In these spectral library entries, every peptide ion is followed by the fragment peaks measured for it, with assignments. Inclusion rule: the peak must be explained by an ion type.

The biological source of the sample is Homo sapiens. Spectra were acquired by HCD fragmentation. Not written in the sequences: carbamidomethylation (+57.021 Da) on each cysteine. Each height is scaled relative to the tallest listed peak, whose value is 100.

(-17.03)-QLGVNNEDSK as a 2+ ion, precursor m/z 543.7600
129.103 66.4 <y1-H2O>, 130.087 2.5 <y1-NH3>, 147.113 13.4 <y1>, 157.098 13.9 <internal GV>, 197.130 18.4 <a2>, 214.121 2.5 <internal VN>, 225.125 17.7 <b2>, 229.095 3.6 <internal NN>
234.146 32.8 <y2>, 349.173 19.0 <y3>, 353.221 40.5 <a4>, 381.215 4.5 <b4>, 460.207 4.7 <y4-H2O>, 473.167 5.0 <internal NNED>, 478.212 12.0 <y4>, 592.261 26.0 <y5>
688.292 3.9 <y6-H2O>, 689.276 38.0 <y6-NH3>, 706.303 100.0 <y6>, 805.372 3.8 <y7>, 845.365 3.3 <y8-NH3>, 862.389 4.3 <y8>
Conf.: 99%

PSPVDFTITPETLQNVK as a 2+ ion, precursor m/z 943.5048
120.082 5.6 <F immonium>, 129.103 8.9 <y1-H2O>, 130.087 5.5 <y1-NH3>, 147.114 11.3 <y1>, 157.098 9.3 <a2>, 167.083 11.0 <b2-H2O>, 169.135 26.3 <internal PV-CO>, 185.093 14.8 <b2>
197.130 16.3 <internal PV>, 227.103 6.7 <internal PE>, 264.136 12.8 <b3-H2O>, 282.147 6.2 <b3>, 312.157 65.6 <internal PVD>, 353.220 11.5 <a4>, 360.226 9.0 <y3>, 381.216 19.2 <b4>
399.188 10.9 <internal SPVD>, 459.226 20.8 <internal PVDF>, 471.259 6.9 <y4-NH3>, 478.235 9.1 <b5-H2O>, 488.285 9.3 <y4>, 496.241 33.0 <b5>, 560.277 20.0 <internal PVDFT>, 601.368 7.1 <y5>
625.303 6.7 <b6-H2O>, 643.312 14.4 <b6>, 673.358 8.9 <internal PVDFTI>, 702.422 10.9 <y6>, 726.351 18.5 <b7-H2O>, 744.364 8.3 <b7>, 831.456 6.6 <y7>, 839.432 14.0 <b8-H2O>
842.456 6.8 <y15-H2O++>, 851.458 18.2 <y15++>, 857.444 6.5 <b8>, 911.487 8.3 <y8-NH3>, 928.515 100.0 <y8>, 934.484 6.0 <parent-H2O++>, 940.473 9.2 <b9-H2O>, 958.490 8.7 <b9>
1029.563 87.6 <y9>, 1142.653 40.0 <y10>, 1243.701 36.8 <y11>, 1390.760 23.8 <y12>, 1505.799 24.5 <y13>
Conf.: 99%